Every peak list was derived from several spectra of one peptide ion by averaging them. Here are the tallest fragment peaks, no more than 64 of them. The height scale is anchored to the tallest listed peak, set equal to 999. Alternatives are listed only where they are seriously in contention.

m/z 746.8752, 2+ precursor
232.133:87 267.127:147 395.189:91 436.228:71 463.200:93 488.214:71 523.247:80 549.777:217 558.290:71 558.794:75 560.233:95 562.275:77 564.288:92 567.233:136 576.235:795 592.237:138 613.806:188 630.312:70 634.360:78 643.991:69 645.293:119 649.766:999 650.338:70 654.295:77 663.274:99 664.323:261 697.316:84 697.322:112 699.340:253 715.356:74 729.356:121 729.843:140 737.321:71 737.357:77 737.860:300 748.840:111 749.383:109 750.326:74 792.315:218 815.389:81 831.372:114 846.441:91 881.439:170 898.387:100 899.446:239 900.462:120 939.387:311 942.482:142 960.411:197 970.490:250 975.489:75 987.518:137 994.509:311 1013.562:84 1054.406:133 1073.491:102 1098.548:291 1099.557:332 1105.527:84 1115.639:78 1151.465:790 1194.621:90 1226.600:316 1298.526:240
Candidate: GVEYLHSLAQQTF (confident, 99%)
PTMs: none | Calculated mass: 1491.7358 Da | Backbone bonds with an ion: 7 of 12 | Order not fixed by the main ion series: G1-L5, S7-L8
Interpreted peaks: y2 (267.127), y3 (395.189), y4 (523.247), b5 (562.275), b6 (699.340), b8 (899.446), b9 (970.490), b10 (1098.548), b10++ (549.777), b11 (1226.600), b11++ (613.806), b12++ (664.323), b8-H2O (881.439), a9 (942.482), precursor-H2O++ (737.860), b8 iso1 (900.462), b10 iso1 (1099.557)

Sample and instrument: Sample source (organism): Zea mays. The method of fragmentation was CID.